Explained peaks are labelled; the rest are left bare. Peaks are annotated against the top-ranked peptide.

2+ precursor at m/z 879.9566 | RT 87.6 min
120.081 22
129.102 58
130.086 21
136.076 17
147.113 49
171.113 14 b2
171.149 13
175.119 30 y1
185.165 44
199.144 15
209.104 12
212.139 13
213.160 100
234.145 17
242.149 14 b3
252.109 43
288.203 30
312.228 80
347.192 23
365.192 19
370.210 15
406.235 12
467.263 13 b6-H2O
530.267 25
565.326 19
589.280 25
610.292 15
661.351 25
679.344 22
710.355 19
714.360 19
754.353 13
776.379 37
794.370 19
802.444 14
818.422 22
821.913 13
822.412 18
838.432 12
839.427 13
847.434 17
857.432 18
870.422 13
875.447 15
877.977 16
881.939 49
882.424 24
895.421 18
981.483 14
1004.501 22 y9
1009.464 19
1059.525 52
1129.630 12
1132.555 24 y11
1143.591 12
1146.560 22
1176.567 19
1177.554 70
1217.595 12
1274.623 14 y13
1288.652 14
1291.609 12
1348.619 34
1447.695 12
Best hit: VAAATAAAGAGPAM(ox)AVWTR
Match confidence: probable
PTMs: oxidation on M14
Molecular formula: C76H123N23O23S
Mass error: +5.9 ppm
Cleavages seen: 6 of 18
Taxon: Homo sapiens
Measured neutral mass: 1757.899 Da
Looks chimeric with: M(ox)KPPAAC(cam)AGDM(ox)ADAASPC(cam)SVVNDLR/3 at m/z 879.39, with y2 288.203, y7 802.444, y9 1059.525, y10 1146.560, y11 1217.595

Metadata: Sample source (organism): Homo sapiens. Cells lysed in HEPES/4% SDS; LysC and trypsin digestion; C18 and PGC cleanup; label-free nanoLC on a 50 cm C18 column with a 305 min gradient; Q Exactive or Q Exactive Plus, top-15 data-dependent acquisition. Protein cleavage by trypsin. Ion dissociation was performed by HCD.